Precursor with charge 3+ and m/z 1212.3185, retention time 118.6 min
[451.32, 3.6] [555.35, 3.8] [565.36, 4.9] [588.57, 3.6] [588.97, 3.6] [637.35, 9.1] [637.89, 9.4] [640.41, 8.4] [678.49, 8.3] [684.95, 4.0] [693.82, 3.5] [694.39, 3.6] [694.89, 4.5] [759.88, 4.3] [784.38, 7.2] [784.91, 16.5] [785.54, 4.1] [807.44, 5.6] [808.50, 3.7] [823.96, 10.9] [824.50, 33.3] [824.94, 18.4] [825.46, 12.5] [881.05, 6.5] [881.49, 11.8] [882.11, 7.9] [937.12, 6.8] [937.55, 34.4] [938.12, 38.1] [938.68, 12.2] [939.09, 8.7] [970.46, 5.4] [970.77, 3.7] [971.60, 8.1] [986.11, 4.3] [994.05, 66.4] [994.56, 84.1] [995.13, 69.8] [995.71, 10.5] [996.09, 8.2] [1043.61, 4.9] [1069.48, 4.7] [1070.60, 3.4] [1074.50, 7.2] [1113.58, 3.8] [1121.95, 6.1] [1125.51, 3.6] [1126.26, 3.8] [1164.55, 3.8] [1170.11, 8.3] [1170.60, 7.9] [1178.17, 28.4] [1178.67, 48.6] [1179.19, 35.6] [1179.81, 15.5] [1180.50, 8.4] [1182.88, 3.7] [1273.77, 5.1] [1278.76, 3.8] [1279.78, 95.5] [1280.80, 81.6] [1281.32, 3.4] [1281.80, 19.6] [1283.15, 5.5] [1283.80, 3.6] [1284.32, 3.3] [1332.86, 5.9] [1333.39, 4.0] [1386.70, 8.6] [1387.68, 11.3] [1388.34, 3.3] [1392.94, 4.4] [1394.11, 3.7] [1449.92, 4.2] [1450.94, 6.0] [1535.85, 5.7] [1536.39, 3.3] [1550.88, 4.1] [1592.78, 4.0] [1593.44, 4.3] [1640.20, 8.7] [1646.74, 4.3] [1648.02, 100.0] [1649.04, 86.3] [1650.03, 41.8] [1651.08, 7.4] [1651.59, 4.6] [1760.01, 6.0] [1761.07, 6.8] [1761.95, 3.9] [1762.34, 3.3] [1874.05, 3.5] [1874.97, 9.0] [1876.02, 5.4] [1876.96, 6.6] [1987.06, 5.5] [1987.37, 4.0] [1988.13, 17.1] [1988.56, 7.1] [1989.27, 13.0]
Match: [+304.2071]-HLEGMSDQAIMELN[+0.9840]LPTGIPIVYELNK[+304.2071] - 95%
Formula: C150[13C]14H266N34[15N]4O49S2
Calculated mass: 3633.9283 Da
Precursor mass error: +1.5 ppm
Explained intensity: 51%
Species: Macaca mulatta
Order not shown by the fragments: H1-L2, E3-D7, Q8-A9, M11-E12
Marked peaks:
| m/z | ion |
|---|---|
| 451.32 | y1 |
| 555.35 | b2 |
| 565.36 | y2 |
| 637.35 | b9^2 |
| 640.41 | y8^2 |
| 678.49 | y3 |
| 807.44 | y4 |
| 808.50 | y4+i |
| 823.96 | b12^2 |
| 824.94 | y12^2 |
| 881.49 | y13^2 |
| 938.12 | b14^2 |
| 970.77 | y5 |
| 994.56 | b15^2 |
| 1074.50 | b7 |
| 1178.67 | b19^2 |
| 1182.88 | y7 |
| 1273.77 | b9 |
| 1279.78 | y8 |
| 1280.80 | y8+i |
| 1281.32 | y20^2 |
| 1283.80 | b21^2 |
| 1333.39 | b22^2 |
| 1386.70 | b10 |
| 1392.94 | y9 |
| 1394.11 | y9+i |
| 1449.92 | y10 |
| 1535.85 | b25^2 |
| 1550.88 | y11 |
| 1592.78 | b26^2 |
| 1646.74 | b12 |
| 1648.02 | y12 |
| 1649.04 | y12+i |
| 1760.01 | b13 |
| 1874.97 | b14 |
| 1988.13 | b15 |

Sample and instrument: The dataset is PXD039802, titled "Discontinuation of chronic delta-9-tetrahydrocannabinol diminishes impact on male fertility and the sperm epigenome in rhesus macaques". This one is from Macaca mulatta. Enzyme: trypsin. Instrument = Orbitrap Fusion. Expect fragment mass errors of up to 0.5 m/z.